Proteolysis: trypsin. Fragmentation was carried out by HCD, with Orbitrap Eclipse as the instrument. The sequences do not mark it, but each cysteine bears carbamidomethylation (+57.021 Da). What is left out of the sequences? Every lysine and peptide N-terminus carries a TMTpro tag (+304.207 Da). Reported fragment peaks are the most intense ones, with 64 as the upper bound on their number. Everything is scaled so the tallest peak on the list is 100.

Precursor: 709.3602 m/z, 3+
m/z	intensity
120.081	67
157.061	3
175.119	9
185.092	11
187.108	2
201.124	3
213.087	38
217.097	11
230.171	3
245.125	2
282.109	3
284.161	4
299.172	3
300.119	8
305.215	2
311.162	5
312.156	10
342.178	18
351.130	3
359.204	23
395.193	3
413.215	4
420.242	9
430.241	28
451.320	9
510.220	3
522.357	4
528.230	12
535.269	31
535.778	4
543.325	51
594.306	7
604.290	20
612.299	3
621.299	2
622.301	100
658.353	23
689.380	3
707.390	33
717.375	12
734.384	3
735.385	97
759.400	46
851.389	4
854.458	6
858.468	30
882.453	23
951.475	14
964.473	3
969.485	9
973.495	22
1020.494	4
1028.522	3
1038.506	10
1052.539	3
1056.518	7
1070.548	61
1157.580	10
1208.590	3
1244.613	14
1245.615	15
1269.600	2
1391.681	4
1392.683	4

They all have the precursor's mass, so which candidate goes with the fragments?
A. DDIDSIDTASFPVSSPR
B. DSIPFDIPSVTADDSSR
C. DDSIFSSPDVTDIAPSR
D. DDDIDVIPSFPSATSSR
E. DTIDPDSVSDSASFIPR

The answer is C.

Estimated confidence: 0.99
Annotation:
622.301	b(3)
735.385	b(4)
120.081	imm F
1070.548	y(10)
543.325	y(5)
759.400	y(7)
213.087	internal PD
707.390	a(4)
535.269	b(2)
858.468	y(8)
430.241	y(4)
658.353	y(6)
882.453	b(5)
359.204	y(3)
973.495	y(9)
604.290	b(3)-H2O
342.178	y(3)-NH3
1245.615	y(12) iso1
951.475	b(6)-H2O
1244.613	y(12)
717.375	b(4)-H2O
528.230	internal PDVTD
185.092	internal SP
312.156	internal PDV
1157.580	y(11)
1038.506	b(7)-H2O
175.119	y(1)
420.242	b(1)
969.485	b(6)
300.119	internal SPD
1056.518	b(7)
594.306	a(3)
854.458	a(5)
1392.683	y(13) iso1
413.215	y(4)-NH3
535.778	y(10) 2+
1391.681	y(13)
1028.522	a(7)
282.109	internal SPD-H2O
1052.539	y(10)-H2O
201.124	internal SI
305.215	whole tag
245.125	y(2)-NH3